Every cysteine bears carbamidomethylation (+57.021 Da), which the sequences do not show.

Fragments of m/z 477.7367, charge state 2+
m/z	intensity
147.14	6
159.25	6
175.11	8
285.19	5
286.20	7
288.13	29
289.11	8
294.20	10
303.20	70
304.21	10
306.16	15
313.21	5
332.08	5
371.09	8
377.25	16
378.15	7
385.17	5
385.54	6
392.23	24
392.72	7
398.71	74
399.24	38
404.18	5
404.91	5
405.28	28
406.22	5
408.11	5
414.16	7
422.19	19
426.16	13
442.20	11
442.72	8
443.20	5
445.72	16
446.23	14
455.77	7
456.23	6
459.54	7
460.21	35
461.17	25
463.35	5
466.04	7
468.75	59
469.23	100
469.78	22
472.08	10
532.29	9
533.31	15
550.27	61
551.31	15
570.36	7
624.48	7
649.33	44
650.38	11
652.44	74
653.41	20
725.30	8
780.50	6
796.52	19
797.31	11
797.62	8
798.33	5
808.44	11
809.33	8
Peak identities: 147.14 -> y1 | 288.13 -> b3-18 | 294.20 -> y2 | 306.16 -> b3 | 377.25 -> a4 | 398.71 -> y6^2 | 404.18 -> y3-18 | 405.28 -> b4 | 406.22 -> b4 M+1 | 422.19 -> y3 | 442.20 -> y7^2 | 469.23 -> parent-18^2 | 532.29 -> y4-18 | 533.31 -> b5 | 550.27 -> y4 | 551.31 -> y4 M+1 | 649.33 -> y5 | 650.38 -> y5 M+1 | 796.52 -> y6 | 808.44 -> b7
Candidate peptides:
- ASFVQQM(+15.99)K (99%)
Monoisotopic mass: 953.4641 Da
Precursor mass error: -5.4 ppm
Intensity explained: 44%
Protein: S1 motif domain-containing protein (AB1Y20_008465, A0AB34IUL3)
Location: 316-323
Stretches of unproven order: none

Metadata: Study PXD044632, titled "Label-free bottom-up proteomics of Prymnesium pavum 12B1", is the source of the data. Derived from Prymnesium parvum. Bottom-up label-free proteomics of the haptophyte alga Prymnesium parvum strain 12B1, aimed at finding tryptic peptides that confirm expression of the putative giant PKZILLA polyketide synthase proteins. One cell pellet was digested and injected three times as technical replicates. The proteins were cleaved with trypsin. Instrument and fragmentation method: Orbitrap Fusion, CID. Expect fragment mass errors of up to 0.5 m/z.